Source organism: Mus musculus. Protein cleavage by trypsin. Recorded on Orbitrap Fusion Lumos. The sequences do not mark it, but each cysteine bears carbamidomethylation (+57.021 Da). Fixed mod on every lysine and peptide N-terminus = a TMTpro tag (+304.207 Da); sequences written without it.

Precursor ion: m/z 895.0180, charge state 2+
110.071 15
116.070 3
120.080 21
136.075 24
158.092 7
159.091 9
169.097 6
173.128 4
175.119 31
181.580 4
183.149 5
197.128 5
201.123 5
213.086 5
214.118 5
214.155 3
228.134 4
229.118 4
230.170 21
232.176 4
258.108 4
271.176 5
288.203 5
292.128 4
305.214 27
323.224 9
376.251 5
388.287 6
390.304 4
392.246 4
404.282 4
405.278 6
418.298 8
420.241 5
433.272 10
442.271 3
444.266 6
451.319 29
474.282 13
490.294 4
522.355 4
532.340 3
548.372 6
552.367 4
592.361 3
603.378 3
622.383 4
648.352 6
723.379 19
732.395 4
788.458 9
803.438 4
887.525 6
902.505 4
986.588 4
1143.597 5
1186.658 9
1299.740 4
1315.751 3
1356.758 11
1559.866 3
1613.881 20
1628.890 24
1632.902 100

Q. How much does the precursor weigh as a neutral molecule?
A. Take the m/z, subtract 1.00728, multiply what remains by 2, and you get 1788.021 Da.

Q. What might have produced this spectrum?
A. {"QGLANVVSLEWLR": "99%"}

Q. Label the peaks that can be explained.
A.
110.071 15 ?
116.070 3 ?
120.080 21 ?
136.075 24 ?
158.092 7 y1-NH3
159.091 9 Imm-W
169.097 6 ?
173.128 4 ?
175.119 31 y1
181.580 4 ?
183.149 5 ?
197.128 5 ?
201.123 5 ?
213.086 5 ?
214.118 5 ?
214.155 3 ?
228.134 4 ?
229.118 4 ?
230.170 21 ?
232.176 4 ?
258.108 4 ?
271.176 5 y2-NH3
288.203 5 y2
292.128 4 ?
305.214 27 intact tag
323.224 9 ?
376.251 5 ?
388.287 6 ?
390.304 4 ?
392.246 4 ?
404.282 4 ?
405.278 6 a1
418.298 8 ?
420.241 5 ?
433.272 10 b1
442.271 3 ?
444.266 6 ?
451.319 29 ?
474.282 13 y3
490.294 4 b2
522.355 4 ?
532.340 3 ?
548.372 6 ?
552.367 4 ?
592.361 3 ?
603.378 3 b3
622.383 4 ?
648.352 6 ?
723.379 19 ?
732.395 4 ?
788.458 9 b5
803.438 4 y6
887.525 6 b6
902.505 4 y7
986.588 4 b7
1143.597 5 ?
1186.658 9 y10
1299.740 4 y11
1315.751 3 b10
1356.758 11 y12
1559.866 3 ?
1613.881 20 ?
1628.890 24 ?
1632.902 100 ?

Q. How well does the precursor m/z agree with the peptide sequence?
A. Theoretical m/z = 895.0182, thus error = -0.2 ppm.